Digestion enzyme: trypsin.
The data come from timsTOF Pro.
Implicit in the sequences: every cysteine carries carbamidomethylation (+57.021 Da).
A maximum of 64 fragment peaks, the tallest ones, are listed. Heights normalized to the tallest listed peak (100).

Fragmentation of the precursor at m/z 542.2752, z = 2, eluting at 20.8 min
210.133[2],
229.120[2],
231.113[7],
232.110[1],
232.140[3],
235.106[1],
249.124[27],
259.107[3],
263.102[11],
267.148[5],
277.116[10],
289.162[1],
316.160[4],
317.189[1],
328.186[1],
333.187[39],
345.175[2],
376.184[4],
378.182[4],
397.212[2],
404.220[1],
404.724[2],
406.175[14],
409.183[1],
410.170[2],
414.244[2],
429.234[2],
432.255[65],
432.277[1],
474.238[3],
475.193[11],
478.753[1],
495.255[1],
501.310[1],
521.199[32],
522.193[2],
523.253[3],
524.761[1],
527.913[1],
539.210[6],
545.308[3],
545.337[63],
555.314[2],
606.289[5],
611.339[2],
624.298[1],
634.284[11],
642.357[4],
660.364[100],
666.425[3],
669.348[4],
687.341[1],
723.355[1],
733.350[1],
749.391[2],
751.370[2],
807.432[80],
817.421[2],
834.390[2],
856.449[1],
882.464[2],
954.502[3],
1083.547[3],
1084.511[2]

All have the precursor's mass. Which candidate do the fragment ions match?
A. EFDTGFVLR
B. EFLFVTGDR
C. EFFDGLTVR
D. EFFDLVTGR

D, which is EFFDLVTGR. Totals of matched b and y ions: 4 for A, 4 for B, 7 for C and 11 for D.

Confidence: 0.99
Peak annotations: y6 = 660.364, y7 = 807.432, y4 = 432.255, y5 = 545.337, y3 = 333.187, b4-H2O = 521.199, a2 = 249.124, b3-H2O = 406.175, b5-H2O = 634.284, internal FD = 263.102, b2 = 277.116, b4 = 539.210, y6-H2O = 642.357, y3-NH3 = 316.160, internal FDL = 376.184, p = 1083.547, b2-H2O = 259.107, internal FFDL = 523.253, y2 = 232.140, y8 = 954.502, y4-H2O = 414.244, internal DLVT = 429.234, internal FFD = 410.170, b6 = 751.370, internal FD-CO = 235.106, y7^2+ = 404.220, b6-H2O = 733.350, internal DLV = 328.186